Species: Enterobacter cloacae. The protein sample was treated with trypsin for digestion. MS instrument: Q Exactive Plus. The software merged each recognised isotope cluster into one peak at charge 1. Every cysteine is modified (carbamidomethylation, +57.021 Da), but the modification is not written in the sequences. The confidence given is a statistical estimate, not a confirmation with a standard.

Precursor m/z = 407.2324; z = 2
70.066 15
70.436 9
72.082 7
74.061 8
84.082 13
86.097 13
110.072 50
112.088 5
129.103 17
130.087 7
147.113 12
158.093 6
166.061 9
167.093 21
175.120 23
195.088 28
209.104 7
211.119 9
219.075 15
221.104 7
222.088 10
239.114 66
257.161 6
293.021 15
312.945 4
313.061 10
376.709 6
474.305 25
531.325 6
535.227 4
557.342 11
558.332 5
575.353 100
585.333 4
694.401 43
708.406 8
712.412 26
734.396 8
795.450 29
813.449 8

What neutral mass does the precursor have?
The m/z less the proton mass (1.00728), all multiplied by 2, is 812.450 Da.

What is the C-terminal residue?
The residue is arginine (R).

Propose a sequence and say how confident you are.
* THTTVVR: confident

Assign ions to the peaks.
immonium V 72.082, a1 74.061, immonium H 110.072, immonium R-NH3 112.088, y1-NH3 158.093, y1 175.120, a2 211.119, b2 239.114, y2-NH3 257.161, y4 474.305, y5-H2O 557.342, y5-NH3 558.332, y5 575.353, y6-H2O 694.401, y6 712.412

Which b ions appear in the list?
b2.

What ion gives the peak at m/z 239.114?
The signal at m/z 239.114 is annotated b2: the first 2 residues (TH), charge 1+.

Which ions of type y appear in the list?
y1, y4, y5 and y6.